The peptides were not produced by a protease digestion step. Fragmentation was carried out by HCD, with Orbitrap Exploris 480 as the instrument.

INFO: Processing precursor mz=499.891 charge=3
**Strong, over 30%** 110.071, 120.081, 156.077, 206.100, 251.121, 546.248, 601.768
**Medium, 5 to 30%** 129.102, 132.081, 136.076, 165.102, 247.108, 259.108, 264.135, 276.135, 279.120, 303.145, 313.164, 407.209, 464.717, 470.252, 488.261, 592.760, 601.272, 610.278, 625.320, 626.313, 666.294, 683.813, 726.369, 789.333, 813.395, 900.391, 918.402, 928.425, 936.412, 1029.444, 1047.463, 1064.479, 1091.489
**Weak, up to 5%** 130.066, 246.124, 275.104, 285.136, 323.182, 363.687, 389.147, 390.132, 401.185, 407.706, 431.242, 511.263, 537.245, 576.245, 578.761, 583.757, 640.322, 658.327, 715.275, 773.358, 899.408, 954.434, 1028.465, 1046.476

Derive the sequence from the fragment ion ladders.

With m/z 499.891 and charge 3+, the precursor has a neutral mass of 1496.651 Da.

y ions in order from the C-terminus, measured from water plus a proton (19.018):
y1 156.077: +137.059 = H
y2 303.145: +147.068 = F
y3 431.242: +128.097 = K
y4 488.261: +57.019 = G
y5 625.320: +137.059 = H
y6 726.369: +101.049 = T
y7 813.395: +87.026 = S
y8 928.425: +115.030 = D
y9 1091.489: +163.064 = Y
From the last y ion up to MH+: 406.17 = unidentified residues

Reading, N- to C-terminus: <406.17>YDSTHGKFH (unresolved stretches are given as masses).

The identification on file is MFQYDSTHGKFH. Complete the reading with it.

- MFQ: calculated 406.167, observed 406.17
Peptide mass: 1496.651 Da (calculated).

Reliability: secure, 99%
Matched peaks:
- 156.077: y(1) +H
- 303.145: y(2) +F
- 431.242: y(3) +K
- 488.261: y(4) +G
- 625.320: y(5) +H
- 313.164: y(5)++
- 726.369: y(6) +T
- 363.687: y(6)++
- 813.395: y(7) +S
- 928.425: y(8) +D
- 464.717: y(8)++
- 1091.489: y(9) +Y
- 546.248: y(9)++
- 610.278: y(10)++ +Q
- 683.813: y(11)++ +F
- 279.120: b(2) +MF
- 285.136: y(2)-H2O
- 470.252: y(4)-H2O
- 537.245: y(9)-H2O++
- 601.272: y(10)-H2O++
- 601.768: y(10)-NH3++
- 251.121: a(2)
- 276.135: internal-FQ
- 323.182: internal-HGK
- 110.071: imm(H)
- 120.081: imm(F)
- 136.076: imm(Y)